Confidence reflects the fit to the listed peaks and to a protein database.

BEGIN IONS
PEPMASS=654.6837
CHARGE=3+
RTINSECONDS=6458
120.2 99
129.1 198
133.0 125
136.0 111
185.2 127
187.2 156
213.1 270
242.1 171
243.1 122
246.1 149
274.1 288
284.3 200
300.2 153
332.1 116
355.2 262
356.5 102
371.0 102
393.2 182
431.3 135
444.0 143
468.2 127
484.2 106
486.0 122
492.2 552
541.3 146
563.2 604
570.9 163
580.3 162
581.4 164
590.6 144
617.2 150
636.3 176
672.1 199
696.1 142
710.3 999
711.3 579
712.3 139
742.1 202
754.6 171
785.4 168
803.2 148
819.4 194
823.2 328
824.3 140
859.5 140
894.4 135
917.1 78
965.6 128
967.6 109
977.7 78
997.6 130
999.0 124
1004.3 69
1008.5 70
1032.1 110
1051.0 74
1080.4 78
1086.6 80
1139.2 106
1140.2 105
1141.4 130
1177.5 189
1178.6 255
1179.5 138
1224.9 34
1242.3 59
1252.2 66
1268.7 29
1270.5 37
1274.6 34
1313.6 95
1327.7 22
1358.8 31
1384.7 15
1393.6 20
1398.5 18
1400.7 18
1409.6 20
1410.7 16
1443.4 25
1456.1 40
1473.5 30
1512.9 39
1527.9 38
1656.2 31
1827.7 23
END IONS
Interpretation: AGIETTVIPDAAIFAVMSR
Confidence: 99%
Modified residues: none | Calculated monoisotopic mass: 1961.0292 Da | Error: +0.0 ppm | Backbone bonds with an ion: 12 of 18 | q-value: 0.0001 | Protein match: Translation initiation factor eIF2B subunit beta (eif2b2.L, A0A1L8F992) | Position in protein: 210-228
Annotation:
129.1,b2
242.1,b3
371.0,b4
393.2,y3
492.2,y4
541.3,y10²⁺
563.2,y5
580.3,y11-H2O²⁺
710.3,y6
711.3,y6 iso1
785.4,b8
823.2,y7
824.3,y7 iso1
894.4,y8
997.6,b10
1080.4,y10
1177.5,y11

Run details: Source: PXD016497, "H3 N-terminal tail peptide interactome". Derived from Xenopus laevis. Experimental condition: material: egg extract; extract: biotinylated H3.3 N-terminal tail peptide pull-down, streptavidin beads. The peptides come from proteins digested with trypsin. Precursors were fragmented using HCD; instrument: Orbitrap Fusion. Fragment m/z values are accurate only to about 0.5.